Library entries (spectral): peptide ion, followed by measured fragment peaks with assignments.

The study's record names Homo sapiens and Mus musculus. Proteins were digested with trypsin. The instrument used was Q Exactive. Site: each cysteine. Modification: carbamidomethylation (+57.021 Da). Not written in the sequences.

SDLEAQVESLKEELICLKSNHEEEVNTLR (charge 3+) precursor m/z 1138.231
316.149 / 41 <b3+>
445.191 / 54 <b4+>
479.227 / 43
516.226 / 43 <b5+>
644.287 / 41 <b6+>
743.355 / 42 <b7+>
864.917 / 28 <y14++>
880.428 / 31
880.928 / 37
989.488 / 31 <y8+>
990.176 / 31
990.503 / 66
998.459 / 34
1022.465 / 31
1033.521 / 34 <y17-H2O++>
1070.879 / 29 <y27+++>
1071.216 / 63 <y27+++ iso1>
1107.050 / 32 <y18++>
1126.553 / 42 <y9+>
1127.516 / 76
1128.581 / 28
1130.024 / 31
1132.561 / 87 <p-NH3+++>
1171.093 / 37 <y19++>
1171.594 / 58 <y19++ iso1>
1240.586 / 28 <y10+>
1255.596 / 59
1271.162 / 55 <y21++>
1327.630 / 100 <y11+>
1335.680 / 95 <y22++>
1368.678 / 58
1385.207 / 67 <y23++>
1440.722 / 28 <y24-NH3++>
1449.236 / 27 <y24++>
1449.735 / 60 <y24++ iso1>
1455.713 / 34 <y12+>
1484.764 / 34 <y25++>
1549.762 / 27
1759.835 / 26
1760.846 / 36
Posterior probability: 99%